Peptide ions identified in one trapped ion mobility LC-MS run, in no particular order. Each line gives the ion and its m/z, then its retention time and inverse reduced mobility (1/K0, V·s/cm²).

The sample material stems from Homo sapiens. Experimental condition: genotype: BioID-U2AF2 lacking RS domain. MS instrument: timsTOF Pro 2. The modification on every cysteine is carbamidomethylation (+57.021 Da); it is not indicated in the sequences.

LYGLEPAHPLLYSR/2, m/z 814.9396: 67.5 min, 1/K0 1.115
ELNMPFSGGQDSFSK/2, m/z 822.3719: 69.8 min, 1/K0 1.079
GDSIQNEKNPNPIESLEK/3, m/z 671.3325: 54.9 min, 1/K0 0.890
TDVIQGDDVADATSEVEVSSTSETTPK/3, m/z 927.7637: 68.3 min, 1/K0 1.125
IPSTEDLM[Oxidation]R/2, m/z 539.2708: 42.8 min, 1/K0 0.890
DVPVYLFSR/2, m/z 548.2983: 75.4 min, 1/K0 0.878
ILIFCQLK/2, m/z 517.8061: 73.2 min, 1/K0 0.876
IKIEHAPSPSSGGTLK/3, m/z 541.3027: 36.7 min, 1/K0 0.860
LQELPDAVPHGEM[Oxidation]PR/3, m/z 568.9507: 51.4 min, 1/K0 0.925
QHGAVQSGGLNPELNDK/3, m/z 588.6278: 38.4 min, 1/K0 0.837
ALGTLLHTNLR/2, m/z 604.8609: 56.9 min, 1/K0 0.992
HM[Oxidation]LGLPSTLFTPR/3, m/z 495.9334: 70.4 min, 1/K0 0.857
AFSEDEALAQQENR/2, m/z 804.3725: 48.5 min, 1/K0 1.042
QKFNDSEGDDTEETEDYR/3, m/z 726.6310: 36.6 min, 1/K0 0.916
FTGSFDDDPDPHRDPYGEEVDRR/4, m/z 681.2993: 50.4 min, 1/K0 0.931
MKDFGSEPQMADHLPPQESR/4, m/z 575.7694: 52.4 min, 1/K0 0.893
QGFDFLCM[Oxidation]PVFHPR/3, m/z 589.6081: 79.2 min, 1/K0 0.854
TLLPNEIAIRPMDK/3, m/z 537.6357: 68.6 min, 1/K0 0.873
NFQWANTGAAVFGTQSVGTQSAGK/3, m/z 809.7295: 77.4 min, 1/K0 1.070
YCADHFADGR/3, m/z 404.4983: 34.2 min, 1/K0 0.803
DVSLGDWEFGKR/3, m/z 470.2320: 69.3 min, 1/K0 0.787
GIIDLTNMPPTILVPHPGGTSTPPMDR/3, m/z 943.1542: 92.3 min, 1/K0 1.010
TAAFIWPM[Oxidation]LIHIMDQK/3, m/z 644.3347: 96.4 min, 1/K0 0.918
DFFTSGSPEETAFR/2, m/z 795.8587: 73.3 min, 1/K0 1.052
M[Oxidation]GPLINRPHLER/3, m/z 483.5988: 37.7 min, 1/K0 0.856
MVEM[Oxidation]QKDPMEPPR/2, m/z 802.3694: 37.3 min, 1/K0 1.068
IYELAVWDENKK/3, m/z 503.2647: 61.5 min, 1/K0 0.851
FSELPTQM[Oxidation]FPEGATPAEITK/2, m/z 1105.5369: 74.8 min, 1/K0 1.227
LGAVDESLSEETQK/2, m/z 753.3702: 50.6 min, 1/K0 1.050
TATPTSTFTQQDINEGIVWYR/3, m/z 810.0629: 81.1 min, 1/K0 1.039
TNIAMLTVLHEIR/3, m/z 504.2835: 78.2 min, 1/K0 0.856
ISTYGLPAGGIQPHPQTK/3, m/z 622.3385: 56.3 min, 1/K0 0.911
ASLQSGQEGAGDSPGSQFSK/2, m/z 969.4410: 42.8 min, 1/K0 1.132
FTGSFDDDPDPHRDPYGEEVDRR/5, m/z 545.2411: 50.5 min, 1/K0 0.870
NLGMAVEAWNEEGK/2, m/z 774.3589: 66.1 min, 1/K0 1.039
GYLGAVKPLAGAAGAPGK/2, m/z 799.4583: 56.3 min, 1/K0 1.128
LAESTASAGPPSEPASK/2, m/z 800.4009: 36.5 min, 1/K0 1.030
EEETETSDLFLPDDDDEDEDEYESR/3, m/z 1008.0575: 75.4 min, 1/K0 1.048
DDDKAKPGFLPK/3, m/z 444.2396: 38.2 min, 1/K0 0.787
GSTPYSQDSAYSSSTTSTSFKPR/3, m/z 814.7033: 47.5 min, 1/K0 1.068